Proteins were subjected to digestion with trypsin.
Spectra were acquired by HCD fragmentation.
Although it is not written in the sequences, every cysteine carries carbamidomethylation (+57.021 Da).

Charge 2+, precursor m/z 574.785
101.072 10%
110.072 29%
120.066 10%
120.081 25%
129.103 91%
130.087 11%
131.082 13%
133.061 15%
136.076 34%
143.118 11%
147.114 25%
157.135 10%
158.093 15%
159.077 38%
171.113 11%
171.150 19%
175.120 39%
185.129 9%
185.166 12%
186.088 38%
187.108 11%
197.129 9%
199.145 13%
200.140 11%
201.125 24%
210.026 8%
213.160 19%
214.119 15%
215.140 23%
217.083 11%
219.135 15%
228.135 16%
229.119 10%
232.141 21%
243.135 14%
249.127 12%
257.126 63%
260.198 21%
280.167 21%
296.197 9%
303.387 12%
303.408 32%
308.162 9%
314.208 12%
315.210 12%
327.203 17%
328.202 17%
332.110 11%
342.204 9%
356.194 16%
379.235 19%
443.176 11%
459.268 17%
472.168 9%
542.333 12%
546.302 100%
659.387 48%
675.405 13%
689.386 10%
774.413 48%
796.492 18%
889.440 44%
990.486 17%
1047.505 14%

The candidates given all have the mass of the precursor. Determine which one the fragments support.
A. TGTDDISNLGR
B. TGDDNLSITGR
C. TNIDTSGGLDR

TGTDDISNLGR, labeled A. Matched b and y ions: 10 for A, 5 for B and 2 for C.

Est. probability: 99%
Peak labels: 131.082 (a(2)), 158.093 (y(1)-NH3), 159.077 (b(2)), 175.120 (y(1)), 232.141 (y(2)), 328.202 (y(3)-NH3), 332.110 (int. TDD), 459.268 (y(4)), 472.168 (b(5)-H2O), 546.302 (y(5)), 659.387 (y(6)), 774.413 (y(7)), 889.440 (y(8)), 990.486 (y(9)), 1047.505 (y(10))